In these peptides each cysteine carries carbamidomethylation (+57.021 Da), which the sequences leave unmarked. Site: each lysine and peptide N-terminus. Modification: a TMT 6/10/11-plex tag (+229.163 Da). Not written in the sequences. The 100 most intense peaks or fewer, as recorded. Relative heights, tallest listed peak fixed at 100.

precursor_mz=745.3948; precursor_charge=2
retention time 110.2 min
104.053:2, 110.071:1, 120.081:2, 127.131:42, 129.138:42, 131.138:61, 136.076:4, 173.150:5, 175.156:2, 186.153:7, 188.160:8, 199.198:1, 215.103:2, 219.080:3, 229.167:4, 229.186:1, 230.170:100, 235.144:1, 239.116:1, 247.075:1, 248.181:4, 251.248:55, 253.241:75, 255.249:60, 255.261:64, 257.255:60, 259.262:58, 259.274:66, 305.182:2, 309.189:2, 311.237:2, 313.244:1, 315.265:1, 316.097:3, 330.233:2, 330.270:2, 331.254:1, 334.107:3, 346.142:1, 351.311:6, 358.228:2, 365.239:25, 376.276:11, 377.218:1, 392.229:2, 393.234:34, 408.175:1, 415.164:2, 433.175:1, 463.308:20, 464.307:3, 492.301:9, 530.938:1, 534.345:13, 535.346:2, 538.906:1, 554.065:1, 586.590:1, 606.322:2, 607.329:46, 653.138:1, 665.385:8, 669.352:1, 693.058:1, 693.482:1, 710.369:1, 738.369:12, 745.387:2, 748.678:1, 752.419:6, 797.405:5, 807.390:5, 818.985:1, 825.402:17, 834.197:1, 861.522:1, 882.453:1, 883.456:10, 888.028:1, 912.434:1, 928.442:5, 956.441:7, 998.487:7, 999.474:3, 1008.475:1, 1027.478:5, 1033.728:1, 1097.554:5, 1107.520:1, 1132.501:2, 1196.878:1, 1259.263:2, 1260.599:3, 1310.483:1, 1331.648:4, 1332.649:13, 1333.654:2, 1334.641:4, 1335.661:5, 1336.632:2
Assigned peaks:
* 230.170 = whole tag
* 131.138 = reporter
* 607.329 = b(3)
* 129.138 = reporter
* 127.131 = reporter
* 393.234 = b(1)
* 365.239 = a(1)
* 463.308 = y(2)
* 825.402 = b(5)
* 534.345 = y(3)
* 738.369 = b(4)
* 376.276 = y(1)
* 883.456 = y(6)
* 492.301 = b(2)
* 665.385 = y(4)
* 956.441 = b(6)
* 998.487 = y(7)
* 752.419 = y(5)
* 1027.478 = b(7)
* 1097.554 = y(8)
* 928.442 = a(6)
* 797.405 = a(5)
* 807.390 = b(5)-H2O
* 136.076 = imm Y
* 316.097 = DMS-H2O internal
* 334.107 = DMS internal
* 464.307 = y(2) 13C
* 104.053 = imm M
* 535.346 = y(3) 13C
* 710.369 = a(4)
* 346.142 = VDM internal
* 433.175 = VDMS internal
Candidate: YVDMSMASK
Certainty: 0.99
Mass error: +1.9 ppm
Bonds covered: 8 of 8
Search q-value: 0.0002
Protein: Oligomycin sensitivity conferral protein (MGAL_10B052237, A0A8B6F8A8)
Position in protein: 189-197
Species: Mytilus galloprovincialis
Precursor neutral mass: 1488.775 Da
Residues whose order the peaks leave open: none

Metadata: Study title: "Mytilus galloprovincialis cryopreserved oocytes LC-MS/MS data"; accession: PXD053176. The biological material was derived from Mytilus galloprovincialis. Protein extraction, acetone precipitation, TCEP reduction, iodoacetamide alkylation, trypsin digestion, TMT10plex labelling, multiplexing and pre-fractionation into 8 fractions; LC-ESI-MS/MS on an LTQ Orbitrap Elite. Conditions of this sample: material: oocytes; multiplexed conditions: seawater control, DMSO 1.5 M, ethylene glycol 1.5 M, each cryoprotectant with flash freezing or monitored slow freezing; fraction: 6. Peptides were generated by digestion with trypsin. Mass spectrometer used: LTQ Orbitrap Elite.